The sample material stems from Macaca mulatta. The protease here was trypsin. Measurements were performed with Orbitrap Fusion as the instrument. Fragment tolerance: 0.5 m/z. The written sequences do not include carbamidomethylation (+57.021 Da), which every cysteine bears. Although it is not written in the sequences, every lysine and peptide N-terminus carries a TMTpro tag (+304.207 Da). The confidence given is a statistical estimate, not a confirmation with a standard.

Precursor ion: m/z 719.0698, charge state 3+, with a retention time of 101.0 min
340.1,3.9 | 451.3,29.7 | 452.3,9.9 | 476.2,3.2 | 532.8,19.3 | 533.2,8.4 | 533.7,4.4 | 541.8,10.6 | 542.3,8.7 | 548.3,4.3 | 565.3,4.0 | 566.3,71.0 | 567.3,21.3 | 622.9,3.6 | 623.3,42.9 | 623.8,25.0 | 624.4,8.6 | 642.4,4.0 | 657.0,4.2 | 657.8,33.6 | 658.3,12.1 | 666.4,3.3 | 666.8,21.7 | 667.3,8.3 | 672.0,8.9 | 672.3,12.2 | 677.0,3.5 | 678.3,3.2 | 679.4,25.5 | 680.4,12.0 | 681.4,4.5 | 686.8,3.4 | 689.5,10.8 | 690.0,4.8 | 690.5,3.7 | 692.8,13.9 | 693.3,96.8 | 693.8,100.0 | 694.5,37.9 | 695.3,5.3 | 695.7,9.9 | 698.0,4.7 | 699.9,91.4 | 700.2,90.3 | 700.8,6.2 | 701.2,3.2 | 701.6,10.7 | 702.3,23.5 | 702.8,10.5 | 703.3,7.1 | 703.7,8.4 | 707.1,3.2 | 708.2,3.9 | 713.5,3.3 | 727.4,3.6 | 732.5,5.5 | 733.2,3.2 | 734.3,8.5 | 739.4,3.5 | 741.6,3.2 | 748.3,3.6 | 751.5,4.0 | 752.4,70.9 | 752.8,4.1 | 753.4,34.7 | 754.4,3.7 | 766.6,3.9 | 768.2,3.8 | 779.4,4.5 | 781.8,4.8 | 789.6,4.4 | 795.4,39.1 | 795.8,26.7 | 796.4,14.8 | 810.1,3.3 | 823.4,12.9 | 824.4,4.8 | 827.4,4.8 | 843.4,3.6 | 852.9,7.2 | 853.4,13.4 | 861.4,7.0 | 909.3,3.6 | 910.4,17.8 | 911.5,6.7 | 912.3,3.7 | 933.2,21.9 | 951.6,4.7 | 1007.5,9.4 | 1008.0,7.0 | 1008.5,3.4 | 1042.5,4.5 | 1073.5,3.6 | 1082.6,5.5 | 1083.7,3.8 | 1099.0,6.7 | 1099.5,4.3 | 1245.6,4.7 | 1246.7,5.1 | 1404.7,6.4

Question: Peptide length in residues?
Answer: It has 13 residues.

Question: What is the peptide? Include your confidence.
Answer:
1) LYVTTSLYSAWDK 0.99

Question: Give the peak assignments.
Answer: y1 (451.3), y2 (566.3), y3 (752.4), y4 (823.4), y5 (910.4), y6 (1073.5), b7 (1082.6), b7++ (541.8), b8 (1245.6), b8++ (623.3), b9++ (666.8), b10++ (702.3), b11++ (795.4), b12++ (853.4), y2-H2O (548.3), y3-H2O (734.3), b7-H2O++ (532.8), b9-H2O++ (657.8), b10-H2O++ (693.3), y1 iso1 (452.3), y2 iso1 (567.3), y4 iso1 (824.4), y5 iso1 (911.5), b7 iso1 (1083.7)

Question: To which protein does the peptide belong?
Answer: Methanethiol oxidase (SELENBP1, I2CVY8), residues 399 to 411.

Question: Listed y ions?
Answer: y1, y2, y3, y4, y5 and y6.

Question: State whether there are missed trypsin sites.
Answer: There are none.

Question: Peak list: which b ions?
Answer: b7, b8, b9, b10, b11 and b12.